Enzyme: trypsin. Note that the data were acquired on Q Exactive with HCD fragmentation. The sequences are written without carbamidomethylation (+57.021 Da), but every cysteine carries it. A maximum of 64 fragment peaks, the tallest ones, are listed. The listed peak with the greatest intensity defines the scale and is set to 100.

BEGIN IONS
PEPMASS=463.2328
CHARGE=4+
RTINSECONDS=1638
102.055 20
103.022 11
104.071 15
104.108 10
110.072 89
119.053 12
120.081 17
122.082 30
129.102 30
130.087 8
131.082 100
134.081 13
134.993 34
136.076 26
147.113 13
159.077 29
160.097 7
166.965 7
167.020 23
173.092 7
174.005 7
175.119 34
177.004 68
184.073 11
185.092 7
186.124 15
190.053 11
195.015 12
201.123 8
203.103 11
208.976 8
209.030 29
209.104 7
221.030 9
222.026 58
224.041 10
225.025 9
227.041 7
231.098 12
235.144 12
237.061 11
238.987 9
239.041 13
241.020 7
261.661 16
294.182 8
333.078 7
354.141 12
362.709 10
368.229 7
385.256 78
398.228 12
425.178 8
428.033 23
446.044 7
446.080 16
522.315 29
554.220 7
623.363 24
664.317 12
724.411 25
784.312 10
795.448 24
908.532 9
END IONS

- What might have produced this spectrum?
    SATDHAETELATTHPIR (0.99)

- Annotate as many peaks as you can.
  102.055 = imm. E; 110.072 = imm. H; 131.082 = a2+; 159.077 = b2+; 175.119 = y1+; 261.661 = y4++; 354.141 = int. TDH; 362.709 = y6++; 368.229 = y3-NH3+; 385.256 = y3+; 398.228 = y7++; 425.178 = int. ATDH; 522.315 = y4+; 623.363 = y5+; 724.411 = y6+; 795.448 = y7+; 908.532 = y8+

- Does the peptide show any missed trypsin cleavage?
  Zero missed sites.

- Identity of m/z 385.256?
  m/z 385.256 is due to y3+, that is, the last 3 residues (PIR), charge 1+.